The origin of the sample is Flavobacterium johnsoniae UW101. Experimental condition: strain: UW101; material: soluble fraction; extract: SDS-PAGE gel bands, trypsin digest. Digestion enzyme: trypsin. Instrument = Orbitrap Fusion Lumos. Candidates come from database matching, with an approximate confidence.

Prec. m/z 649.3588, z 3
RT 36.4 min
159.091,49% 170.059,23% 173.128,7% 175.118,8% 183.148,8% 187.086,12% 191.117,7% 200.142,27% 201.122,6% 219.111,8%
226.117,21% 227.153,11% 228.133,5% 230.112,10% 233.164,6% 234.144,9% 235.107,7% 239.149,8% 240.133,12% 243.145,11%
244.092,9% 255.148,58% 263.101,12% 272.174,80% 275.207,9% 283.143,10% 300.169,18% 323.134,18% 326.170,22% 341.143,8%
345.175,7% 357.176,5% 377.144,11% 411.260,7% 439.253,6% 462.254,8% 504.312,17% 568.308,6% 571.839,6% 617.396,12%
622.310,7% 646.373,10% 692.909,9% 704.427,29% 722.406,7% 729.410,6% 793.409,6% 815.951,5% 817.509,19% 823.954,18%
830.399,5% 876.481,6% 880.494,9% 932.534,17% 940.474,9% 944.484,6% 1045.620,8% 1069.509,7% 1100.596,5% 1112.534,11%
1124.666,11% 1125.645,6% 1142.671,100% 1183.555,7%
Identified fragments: 275.207 (y2 +KK) | 504.312 (y4 +TQ) | 617.396 (y5 +L) | 704.427 (y6 +S) | 817.509 (y7 +I) | 932.534 (y8 +D) | 1045.620 (y9 +L) | 1142.671 (y10 +P) | 571.839 (y10^2) | 692.909 (y12^2 +NK) | 823.954 (y14^2 +FD) | 880.494 (y15^2 +L) | 300.169 (b2 +WL) | 1124.666 (y10-H2O) | 1125.645 (y10-NH3) | 1112.534 (b9-NH3) | 272.174 (a2) | 173.128 (internal IS-CO) | 201.122 (internal IS) | 230.112 (internal TQ) | 235.107 (internal FD-CO) | 243.145 (internal NK) | 263.101 (internal FD) | 326.170 (internal PLD) | 377.144 (internal FDN) | 439.253 (internal PLDI) | 159.091 (immonium W)
Suggested sequence: WLFDNKPLDISLTQKK
Est. probability: 99%
Formula: C91H144N22O25
Calculated monoisotopic mass: 1945.0673 Da
Share of listed intensity explained: 57%
From protein: cytochrome-c oxidase (Fjoh_2537, A5FGW0)
Position in protein: 626-641
Taxon: Flavobacterium johnsoniae
Precursor neutral mass: 1945.055 Da